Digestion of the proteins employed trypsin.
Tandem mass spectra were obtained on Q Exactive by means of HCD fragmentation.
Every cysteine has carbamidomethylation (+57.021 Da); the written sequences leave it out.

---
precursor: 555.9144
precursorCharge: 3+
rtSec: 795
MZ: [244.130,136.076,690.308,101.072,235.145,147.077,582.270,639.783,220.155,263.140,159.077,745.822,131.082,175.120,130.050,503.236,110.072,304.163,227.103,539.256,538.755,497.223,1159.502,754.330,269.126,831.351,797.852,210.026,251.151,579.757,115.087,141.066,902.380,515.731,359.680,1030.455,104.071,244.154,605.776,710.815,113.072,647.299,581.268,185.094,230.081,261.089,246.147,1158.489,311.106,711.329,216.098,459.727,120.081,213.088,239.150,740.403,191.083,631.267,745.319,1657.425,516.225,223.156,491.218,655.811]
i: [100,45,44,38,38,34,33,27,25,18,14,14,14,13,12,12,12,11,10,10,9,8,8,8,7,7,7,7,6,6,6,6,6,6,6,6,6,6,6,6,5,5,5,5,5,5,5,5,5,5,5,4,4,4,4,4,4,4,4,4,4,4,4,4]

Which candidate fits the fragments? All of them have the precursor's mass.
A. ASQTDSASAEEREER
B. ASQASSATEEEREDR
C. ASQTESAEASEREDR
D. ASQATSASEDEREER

Answer: A
The b and y ions that match come to 11 for A, 5 for B, 6 for C and 7 for D.

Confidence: firm, 99%
Peaks accounted for:
y(1) 175.120
y(2) 304.163
y(5)++ 359.680
y(8)++ 503.236
y(9)++ 538.755
y(10)++ 582.270
y(11)++ 639.783
y(12)++ 690.308
y(13)++ 754.330
y(14)++ 797.852
b(2) 159.077
y(11)-NH3++ 631.267
y(13)-NH3++ 745.822
b(2)-H2O 141.066
b(3)-H2O 269.126
a(2) 131.082
imm. Q 101.072
y(9)++ 13C 539.256